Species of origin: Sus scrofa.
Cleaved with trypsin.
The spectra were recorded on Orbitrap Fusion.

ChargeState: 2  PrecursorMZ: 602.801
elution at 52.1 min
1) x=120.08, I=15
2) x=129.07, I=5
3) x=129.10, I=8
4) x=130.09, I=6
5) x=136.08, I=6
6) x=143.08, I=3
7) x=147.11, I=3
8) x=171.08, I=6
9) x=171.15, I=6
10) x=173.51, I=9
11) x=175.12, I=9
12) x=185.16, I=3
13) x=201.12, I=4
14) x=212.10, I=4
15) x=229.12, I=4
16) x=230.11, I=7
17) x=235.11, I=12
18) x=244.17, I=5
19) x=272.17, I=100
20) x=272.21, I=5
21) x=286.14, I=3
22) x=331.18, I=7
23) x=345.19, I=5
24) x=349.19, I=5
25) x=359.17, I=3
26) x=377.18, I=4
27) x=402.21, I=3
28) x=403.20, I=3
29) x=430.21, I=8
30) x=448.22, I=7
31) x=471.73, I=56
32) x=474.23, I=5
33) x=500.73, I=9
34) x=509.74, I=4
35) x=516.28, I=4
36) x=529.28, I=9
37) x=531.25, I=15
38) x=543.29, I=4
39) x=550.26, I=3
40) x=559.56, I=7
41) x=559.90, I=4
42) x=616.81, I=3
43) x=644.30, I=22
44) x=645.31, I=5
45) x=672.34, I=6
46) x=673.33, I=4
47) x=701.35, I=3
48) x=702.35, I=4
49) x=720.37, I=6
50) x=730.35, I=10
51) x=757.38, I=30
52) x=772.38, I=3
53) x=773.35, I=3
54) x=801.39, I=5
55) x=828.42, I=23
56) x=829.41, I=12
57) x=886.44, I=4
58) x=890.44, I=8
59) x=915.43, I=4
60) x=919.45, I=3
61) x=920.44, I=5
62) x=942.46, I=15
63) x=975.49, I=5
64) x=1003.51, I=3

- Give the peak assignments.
  y1 at 175.12, y2 at 272.17, y5 at 529.28, y6 at 644.30, y7 at 757.38, y8 at 828.42, y9 at 975.49, b2 at 129.07, b3 at 230.11, b4 at 377.18, b5 at 448.22, b3-H2O at 212.10, b4-H2O at 359.17, b5-H2O at 430.21, b6-H2O at 543.29, b10-H2O at 915.43, a4 at 349.19, int AA at 143.08, int LD-CO at 201.12, int LD at 229.12, imm(F) at 120.08

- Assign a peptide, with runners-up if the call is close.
  AGTFALDAADPR - very high

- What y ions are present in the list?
  y1, y2, y5, y6, y7, y8 and y9.

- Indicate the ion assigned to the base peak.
  The m/z 272.17 peak is y2, meaning the last 2 residues (PR), charge 1+.

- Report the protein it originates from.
  Basement membrane-specific heparan sulfate proteoglycan core protein (LAMA1, A0A8D0NM36), residues 1137 to 1148; number of other genes with the same peptide: 3.

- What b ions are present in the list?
  b2, b3, b4 and b5.